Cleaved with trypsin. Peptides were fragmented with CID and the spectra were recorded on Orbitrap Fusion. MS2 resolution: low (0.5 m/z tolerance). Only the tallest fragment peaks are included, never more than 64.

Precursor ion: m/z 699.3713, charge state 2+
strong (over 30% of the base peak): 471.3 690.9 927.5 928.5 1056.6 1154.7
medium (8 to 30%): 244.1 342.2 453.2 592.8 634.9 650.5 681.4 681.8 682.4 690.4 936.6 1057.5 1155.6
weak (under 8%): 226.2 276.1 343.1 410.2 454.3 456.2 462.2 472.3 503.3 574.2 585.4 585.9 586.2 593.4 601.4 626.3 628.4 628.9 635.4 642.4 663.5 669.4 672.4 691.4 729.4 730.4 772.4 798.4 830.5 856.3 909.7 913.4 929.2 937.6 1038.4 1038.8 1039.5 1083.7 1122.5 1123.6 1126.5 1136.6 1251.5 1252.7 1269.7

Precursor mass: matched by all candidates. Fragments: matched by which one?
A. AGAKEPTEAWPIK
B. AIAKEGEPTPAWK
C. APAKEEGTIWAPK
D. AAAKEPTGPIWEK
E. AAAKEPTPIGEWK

D, which is AAAKEPTGPIWEK.

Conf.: 0.99
Annotation: 276.1 = y_2 | 342.2 = b_4 | 453.2 = b_5-H2O | 462.2 = y_3 | 471.3 = b_5 | 472.3 = b_5 M+1 | 592.8 = y_10²⁺ | 628.4 = y_11²⁺ | 669.4 = b_7 | 672.4 = y_5 | 690.9 = p-H2O²⁺ | 729.4 = y_6 | 730.4 = y_6 M+1 | 830.5 = y_7 | 927.5 = y_8 | 928.5 = y_8 M+1 | 936.6 = b_10 | 937.6 = b_10 M+1 | 1056.6 = y_9 | 1057.5 = y_9 M+1 | 1122.5 = b_11